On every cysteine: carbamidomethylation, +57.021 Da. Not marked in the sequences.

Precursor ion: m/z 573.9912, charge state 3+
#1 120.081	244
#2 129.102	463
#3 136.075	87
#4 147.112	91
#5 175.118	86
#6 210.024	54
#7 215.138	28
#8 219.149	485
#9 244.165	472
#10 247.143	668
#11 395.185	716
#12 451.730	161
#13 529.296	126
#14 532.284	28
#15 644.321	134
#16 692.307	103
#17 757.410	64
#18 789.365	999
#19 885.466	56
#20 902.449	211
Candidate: KLLEHTLQIDVGEPK [90%]
Modified residues: none
Share of listed intensity explained: 27%
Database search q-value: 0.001
Protein match: Lipoprotein (PP_1204, Q88NK3)
Residues: 42-56
Protein's organism: Pseudomonas putida
Assigned peaks: 129.102 = y1-H2O+, 147.112 = y1+, 244.165 = y2+, 529.296 = y5+, 644.321 = y6+, 757.410 = y7+, 885.466 = y8+

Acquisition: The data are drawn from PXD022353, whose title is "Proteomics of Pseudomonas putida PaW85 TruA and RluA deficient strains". Organism: Pseudomonas putida KT2440. Sample conditions: strain: PaW85 (KT2440 isogenic); material: whole cells; genotype: wild type; medium: M9 glucose + casamino acids; time: mid-log phase. Digestion protease: trypsin. Measurements were performed with LTQ Orbitrap XL as the instrument.